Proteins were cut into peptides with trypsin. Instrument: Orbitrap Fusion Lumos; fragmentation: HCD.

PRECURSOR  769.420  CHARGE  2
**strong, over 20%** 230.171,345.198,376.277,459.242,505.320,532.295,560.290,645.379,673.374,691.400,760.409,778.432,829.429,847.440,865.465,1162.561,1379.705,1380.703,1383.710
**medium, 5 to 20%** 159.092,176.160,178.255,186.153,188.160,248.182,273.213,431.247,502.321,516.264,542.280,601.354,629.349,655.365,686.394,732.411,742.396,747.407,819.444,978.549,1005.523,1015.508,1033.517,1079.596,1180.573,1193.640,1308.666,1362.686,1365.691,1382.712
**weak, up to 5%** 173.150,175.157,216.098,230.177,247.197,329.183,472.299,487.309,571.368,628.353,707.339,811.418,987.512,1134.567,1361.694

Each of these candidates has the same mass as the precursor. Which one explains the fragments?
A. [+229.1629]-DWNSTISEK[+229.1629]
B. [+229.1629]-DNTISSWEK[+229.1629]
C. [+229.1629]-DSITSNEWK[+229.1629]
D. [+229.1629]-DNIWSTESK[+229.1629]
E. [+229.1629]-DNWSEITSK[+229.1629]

The peptide is [+229.1629]-DNTISSWEK[+229.1629] (B).

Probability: 0.99
Identified fragments: imm W = 159.092, int(NT) = 216.098, intact tag = 230.171, int(NTI) = 329.183, b1 = 345.198, y1 = 376.277, a2 = 431.247, b2 = 459.242, y2-H2O = 487.309, y2 = 505.320, a3 = 532.295, b3-H2O = 542.280, b3 = 560.290, a4 = 645.379, b4-H2O = 655.365, b4 = 673.374, y3 = 691.400, a5 = 732.411, b5-H2O = 742.396, b5 = 760.409, y4 = 778.432, a6 = 819.444, b6-H2O = 829.429, b6 = 847.440, y5 = 865.465, y6 = 978.549, a7 = 1005.523, b7-H2O = 1015.508, b7 = 1033.517, y7 = 1079.596, a8 = 1134.567, b8 = 1162.561, y8 = 1193.640